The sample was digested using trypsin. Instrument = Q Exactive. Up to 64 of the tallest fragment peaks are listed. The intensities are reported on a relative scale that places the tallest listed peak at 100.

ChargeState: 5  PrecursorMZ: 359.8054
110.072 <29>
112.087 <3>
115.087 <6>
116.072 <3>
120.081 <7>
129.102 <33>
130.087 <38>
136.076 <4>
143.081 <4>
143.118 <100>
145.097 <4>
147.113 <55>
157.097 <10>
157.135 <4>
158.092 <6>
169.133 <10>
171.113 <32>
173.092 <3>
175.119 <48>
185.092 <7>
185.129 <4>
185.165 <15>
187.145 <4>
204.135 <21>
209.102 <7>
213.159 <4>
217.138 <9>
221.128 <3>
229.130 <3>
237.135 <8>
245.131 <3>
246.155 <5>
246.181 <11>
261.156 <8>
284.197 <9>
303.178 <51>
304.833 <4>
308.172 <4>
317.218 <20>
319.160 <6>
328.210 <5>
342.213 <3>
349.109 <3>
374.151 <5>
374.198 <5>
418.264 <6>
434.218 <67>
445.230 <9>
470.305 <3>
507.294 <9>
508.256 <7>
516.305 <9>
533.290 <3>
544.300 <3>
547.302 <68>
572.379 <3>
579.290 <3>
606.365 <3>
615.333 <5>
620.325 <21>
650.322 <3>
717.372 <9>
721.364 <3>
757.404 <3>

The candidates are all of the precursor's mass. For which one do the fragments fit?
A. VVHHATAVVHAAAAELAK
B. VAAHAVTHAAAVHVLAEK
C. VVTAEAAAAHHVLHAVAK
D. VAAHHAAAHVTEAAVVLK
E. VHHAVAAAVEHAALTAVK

E - VHHAVAAAVEHAALTAVK.

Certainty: very high
Fragment annotation: 110.072 immonium H, 129.102 y1-H2O, 130.087 y1-NH3, 147.113 y1, 237.135 b2, 246.181 y2, 308.172 b6++, 317.218 y3, 328.210 y7-H2O++, 374.198 b3, 418.264 y4, 445.230 b4, 516.305 a5, 544.300 b5, 615.333 b6, 757.404 b8